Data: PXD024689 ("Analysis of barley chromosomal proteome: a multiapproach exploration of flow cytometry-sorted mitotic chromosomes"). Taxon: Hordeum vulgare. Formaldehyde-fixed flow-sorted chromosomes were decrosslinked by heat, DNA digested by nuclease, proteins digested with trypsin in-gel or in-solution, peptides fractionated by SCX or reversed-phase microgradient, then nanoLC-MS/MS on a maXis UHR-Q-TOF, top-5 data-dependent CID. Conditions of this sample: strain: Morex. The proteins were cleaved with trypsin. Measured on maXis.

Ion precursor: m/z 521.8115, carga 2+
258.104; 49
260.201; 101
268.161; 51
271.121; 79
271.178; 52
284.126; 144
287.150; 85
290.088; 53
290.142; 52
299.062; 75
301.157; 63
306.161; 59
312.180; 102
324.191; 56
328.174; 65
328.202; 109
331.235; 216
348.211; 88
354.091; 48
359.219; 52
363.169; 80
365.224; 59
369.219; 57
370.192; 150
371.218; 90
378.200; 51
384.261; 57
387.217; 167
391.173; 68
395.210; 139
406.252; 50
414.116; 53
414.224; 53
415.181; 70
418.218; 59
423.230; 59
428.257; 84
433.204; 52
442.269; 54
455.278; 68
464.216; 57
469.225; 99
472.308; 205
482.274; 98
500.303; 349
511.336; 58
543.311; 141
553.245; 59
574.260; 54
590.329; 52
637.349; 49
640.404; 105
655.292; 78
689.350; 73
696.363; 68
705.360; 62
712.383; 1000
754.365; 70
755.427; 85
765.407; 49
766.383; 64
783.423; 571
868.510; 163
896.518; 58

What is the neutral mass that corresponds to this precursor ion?
It comes to 1041.608 Da, via (m/z − 1.00728) × 2.

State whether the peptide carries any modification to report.
No, there is none to report.

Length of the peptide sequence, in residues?
9 residues in total.

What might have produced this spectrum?
* RMVIPDALK	near certain, 98%

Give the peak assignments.
  260.20 y2
  271.12 b2-NH3
  284.13 int PDA
  331.24 y3
  359.22 a3
  370.19 b3-NH3
  387.22 b3
  428.26 y4-H2O
  472.31 a4
  500.30 b4
  543.31 y5
  712.38 b6
  755.43 a7
  765.41 b7-H2O
  766.38 b7-NH3
  783.42 b7
  868.51 y8-H2O
  896.52 b8

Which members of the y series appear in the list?
y2, y3 and y5.

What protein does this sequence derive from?
Predicted protein (F2EKQ2), residues 166 to 174; it is shared, with other genes numbering 1.

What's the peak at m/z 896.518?
mz=896.518; ion=b8; description=the first 8 residues (RMVIPDAL), charge 1+